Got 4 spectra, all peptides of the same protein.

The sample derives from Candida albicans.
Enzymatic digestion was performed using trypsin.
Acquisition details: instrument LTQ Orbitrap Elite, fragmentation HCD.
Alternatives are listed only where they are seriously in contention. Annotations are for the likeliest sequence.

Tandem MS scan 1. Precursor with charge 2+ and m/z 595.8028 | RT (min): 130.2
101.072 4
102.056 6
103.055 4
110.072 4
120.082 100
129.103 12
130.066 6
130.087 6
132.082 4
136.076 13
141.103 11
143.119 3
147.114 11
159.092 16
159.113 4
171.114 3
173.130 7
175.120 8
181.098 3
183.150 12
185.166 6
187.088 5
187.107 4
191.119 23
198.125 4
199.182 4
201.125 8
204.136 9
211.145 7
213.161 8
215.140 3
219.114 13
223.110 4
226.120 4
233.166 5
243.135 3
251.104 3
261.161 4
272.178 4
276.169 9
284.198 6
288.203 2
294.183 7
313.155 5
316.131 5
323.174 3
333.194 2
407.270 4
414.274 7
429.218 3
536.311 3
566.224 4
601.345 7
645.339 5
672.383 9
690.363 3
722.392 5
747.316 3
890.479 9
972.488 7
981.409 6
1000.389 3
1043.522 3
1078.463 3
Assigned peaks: 147.114 y1 +K; 294.183 y2 +F; 407.270 y3 +L; 536.311 y4 +E; 722.392 y5 +W; 972.488 y7 +SY; 1043.522 y8 +A; 219.114 b2 +FA; 129.103 y1-H2O; 130.087 y1-NH3; 191.119 a2; 215.140 EL-CO internal; 223.110 SY-CO internal; 233.166 LF-CO internal; 243.135 EL internal; 251.104 SY internal; 261.161 LF internal; 316.131 WE internal; 429.218 WEL internal; 566.224 SYWE internal; 102.056 imm(E); 120.082 imm(F); 136.076 imm(Y); 159.092 imm(W)
Sequences that fit:
1. FASYWELFK (99%)

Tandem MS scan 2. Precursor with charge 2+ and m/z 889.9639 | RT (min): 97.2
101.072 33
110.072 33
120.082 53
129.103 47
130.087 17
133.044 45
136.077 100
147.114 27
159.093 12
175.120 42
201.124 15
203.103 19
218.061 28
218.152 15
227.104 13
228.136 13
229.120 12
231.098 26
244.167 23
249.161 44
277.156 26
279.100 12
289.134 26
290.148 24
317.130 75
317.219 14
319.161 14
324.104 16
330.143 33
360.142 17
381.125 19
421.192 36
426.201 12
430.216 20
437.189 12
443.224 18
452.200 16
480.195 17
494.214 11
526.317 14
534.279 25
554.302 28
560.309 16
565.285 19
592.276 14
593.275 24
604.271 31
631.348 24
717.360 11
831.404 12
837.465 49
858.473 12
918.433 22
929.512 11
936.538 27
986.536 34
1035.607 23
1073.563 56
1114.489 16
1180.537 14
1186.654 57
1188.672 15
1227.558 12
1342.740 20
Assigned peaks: 147.114 y1 +K; 218.152 y2 +A; 317.219 y3 +V; 560.309 y5 +NE; 631.348 y6 +A; 858.473 y8 +NI; 929.512 y9 +A; 986.536 y10 +G; 1073.563 y11 +S; 1186.654 y12 +L; 1342.740 y14 +GV; 277.156 b2 +IY; 437.189 b3 +C(+57.02); 494.214 b4 +G; 593.275 b5 +V; 129.103 y1-H2O; 130.087 y1-NH3; 201.124 y2-NH3; 249.161 a2; 565.285 a5; 317.130 C(+57.02)GV internal; 330.143 SGAN internal; 381.125 YC(+57.02)G internal; 430.216 C(+57.02)GVL internal; 480.195 YC(+57.02)GV internal; 133.044 imm(C(cam)); 136.077 imm(Y)
Sequences that fit:
1. IYC(+57.02)GVLSGANIANEVAK (99%)

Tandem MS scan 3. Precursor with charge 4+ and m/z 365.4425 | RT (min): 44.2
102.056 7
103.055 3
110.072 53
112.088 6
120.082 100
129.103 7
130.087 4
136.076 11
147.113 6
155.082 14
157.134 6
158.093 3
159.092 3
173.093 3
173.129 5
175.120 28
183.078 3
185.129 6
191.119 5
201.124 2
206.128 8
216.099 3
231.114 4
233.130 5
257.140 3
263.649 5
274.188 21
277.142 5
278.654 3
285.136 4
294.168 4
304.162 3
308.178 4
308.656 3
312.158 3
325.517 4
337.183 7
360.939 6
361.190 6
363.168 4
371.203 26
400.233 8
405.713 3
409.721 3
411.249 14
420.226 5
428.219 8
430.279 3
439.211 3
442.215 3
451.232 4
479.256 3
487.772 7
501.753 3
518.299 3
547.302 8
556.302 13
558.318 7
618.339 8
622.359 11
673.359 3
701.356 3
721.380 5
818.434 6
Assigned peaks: 175.120 y1 +R; 274.188 y2 +V; 411.249 y3 +H; 206.128 y3 2+; 558.318 y4 +F; 721.380 y5 +Y; 818.434 y6 +P; 409.721 y6 2+; 487.772 y7 2+ +R; 325.517 y7 3+; 556.302 y8 2+ +H; 371.203 y8 3+; 278.654 y8 4+; 420.226 y9 3+ +F; 158.093 y1-NH3; 479.256 y7-NH3 2+; 183.078 b2-H2O; 312.158 b5-H2O 2+; 442.215 b7-H2O 2+; 102.056 a1; 173.093 a2; 360.939 precursor-H2O 4+; 257.140 FH-CO internal; 285.136 FH internal; 294.168 HR internal; 110.072 imm(H); 112.088 imm(R-NH3); 120.082 imm(F); 136.076 imm(Y); 361.190 precursor-H2O 4+ 13C
Sequences that fit:
1. EAFHRPYFHVR (99%)

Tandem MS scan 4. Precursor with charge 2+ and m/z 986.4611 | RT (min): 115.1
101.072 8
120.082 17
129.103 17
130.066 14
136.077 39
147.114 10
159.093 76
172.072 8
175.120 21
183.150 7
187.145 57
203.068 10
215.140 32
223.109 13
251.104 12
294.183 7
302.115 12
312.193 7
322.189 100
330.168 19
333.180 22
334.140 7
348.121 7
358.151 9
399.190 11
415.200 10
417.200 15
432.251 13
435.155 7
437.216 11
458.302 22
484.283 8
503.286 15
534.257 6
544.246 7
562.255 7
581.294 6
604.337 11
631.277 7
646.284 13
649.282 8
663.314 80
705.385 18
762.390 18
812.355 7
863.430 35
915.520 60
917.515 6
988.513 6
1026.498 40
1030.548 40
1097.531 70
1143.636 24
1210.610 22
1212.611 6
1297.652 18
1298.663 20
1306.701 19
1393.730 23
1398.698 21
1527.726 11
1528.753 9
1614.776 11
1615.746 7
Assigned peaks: 175.120 y1 +R; 322.189 y2 +F; 437.216 y3 +D; 663.314 y5 +PE; 762.390 y6 +V; 863.430 y7 +T; 1026.498 y8 +Y; 1097.531 y9 +A; 1210.610 y10 +I; 1297.652 y11 +S; 1398.698 y12 +T; 1527.726 y13 +E; 1614.776 y14 +S; 172.072 b2 +GN; 358.151 b3 +W; 646.284 y5-NH3; 120.082 imm(F); 136.077 imm(Y); 159.093 imm(W); 1298.663 y11 13C
Sequences that fit:
1. GNWSETSIAYTVPEDFR (99%)
Probably mixed in: TLDSYSYIDPITTAVGEK (2+, m/z 987.00): 147.114 y1; 215.140 b2; 330.168 b3; 333.180 y3; 417.200 b4; 503.286 y5; 604.337 y6; 705.385 y7; 915.520 y9; 1030.548 y10; 1143.636 y11; 1306.701 y12; 1393.730 y13

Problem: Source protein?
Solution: Glycerol-3-phosphate dehydrogenase [NAD(+)] 2 (GPD2, Q59W33).

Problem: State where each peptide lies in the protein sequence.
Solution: IYCGVLSGANIANEVAK (151-167), GNWSETSIAYTVPEDFR (168-184), EAFHRPYFHVR (197-207), FASYWELFK (256-264).

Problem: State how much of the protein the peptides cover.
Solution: The protein has 371 residues and they cover 54 of them (15%).